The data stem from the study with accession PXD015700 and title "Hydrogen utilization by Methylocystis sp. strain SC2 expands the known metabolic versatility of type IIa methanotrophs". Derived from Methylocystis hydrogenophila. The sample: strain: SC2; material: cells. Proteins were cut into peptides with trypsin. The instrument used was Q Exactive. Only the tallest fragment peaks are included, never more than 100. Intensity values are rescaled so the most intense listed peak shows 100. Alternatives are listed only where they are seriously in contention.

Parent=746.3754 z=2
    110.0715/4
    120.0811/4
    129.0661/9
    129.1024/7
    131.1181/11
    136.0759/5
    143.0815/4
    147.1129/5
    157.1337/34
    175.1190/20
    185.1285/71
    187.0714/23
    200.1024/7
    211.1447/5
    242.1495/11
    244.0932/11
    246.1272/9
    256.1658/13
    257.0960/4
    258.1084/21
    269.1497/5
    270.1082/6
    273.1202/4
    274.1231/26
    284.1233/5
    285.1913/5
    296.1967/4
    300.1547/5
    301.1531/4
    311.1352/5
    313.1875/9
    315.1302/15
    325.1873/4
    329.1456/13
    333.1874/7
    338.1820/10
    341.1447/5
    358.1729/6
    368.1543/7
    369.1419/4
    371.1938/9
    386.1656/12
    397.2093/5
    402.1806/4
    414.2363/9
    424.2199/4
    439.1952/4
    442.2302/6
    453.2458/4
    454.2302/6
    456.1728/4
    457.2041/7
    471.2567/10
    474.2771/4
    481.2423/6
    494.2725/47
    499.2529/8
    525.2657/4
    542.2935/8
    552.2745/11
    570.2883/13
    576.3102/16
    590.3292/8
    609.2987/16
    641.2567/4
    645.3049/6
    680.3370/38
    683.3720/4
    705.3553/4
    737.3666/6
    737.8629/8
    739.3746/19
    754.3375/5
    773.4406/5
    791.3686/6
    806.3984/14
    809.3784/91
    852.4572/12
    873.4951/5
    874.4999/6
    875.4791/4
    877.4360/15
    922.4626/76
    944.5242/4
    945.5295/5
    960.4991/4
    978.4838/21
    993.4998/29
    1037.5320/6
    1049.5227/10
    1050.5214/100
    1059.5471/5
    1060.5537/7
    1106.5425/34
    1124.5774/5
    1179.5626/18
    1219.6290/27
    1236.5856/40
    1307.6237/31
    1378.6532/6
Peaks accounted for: 175.1190 = y(1) +R; 338.1820 = y(2) +Y; 494.2725 = y(4) +GV; 609.2987 = y(5) +D; 680.3370 = y(6) +A; 809.3784 = y(7) +E; 922.4626 = y(8) +I; 993.4998 = y(9) +A; 1050.5214 = y(10) +G; 1179.5626 = y(11) +E; 1236.5856 = y(12) +G; 1307.6237 = y(13) +A; 1378.6532 = y(14) +A; 185.1285 = b(2) +LA; 256.1658 = b(3) +A; 313.1875 = b(4) +G; 442.2302 = b(5) +E; 499.2529 = b(6) +G; 570.2883 = b(7) +A; 683.3720 = b(8) +I; 791.3686 = y(7)-H2O; 645.3049 = y(13)-H2O++; 424.2199 = b(5)-H2O; 481.2423 = b(6)-H2O; 552.2745 = b(7)-H2O; 157.1337 = a(2); 285.1913 = a(4); 414.2363 = a(5); 471.2567 = a(6); 542.2935 = a(7); 737.3666 = precursor-H2O++; 737.8629 = precursor-NH3++; 129.0661 = internal AG; 143.0815 = internal AA; 187.0714 = internal GE; 200.1024 = internal AAG; 242.1495 = internal GAI; 244.0932 = internal GEG; 258.1084 = internal AGE; 315.1302 = internal AGEG; 329.1456 = internal AAGE; 371.1938 = internal EGAI; 136.0759 = imm. Y
Best candidate: LAAGEGAIEADGVYR
Reliability: confident, 99%
Formula: C64H102N18O23; Precursor error: -0.2 ppm; Bonds covered: 13 of 14; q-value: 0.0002; Neutral mass: 1490.736 Da; Residues the ladder does not order: G12-V13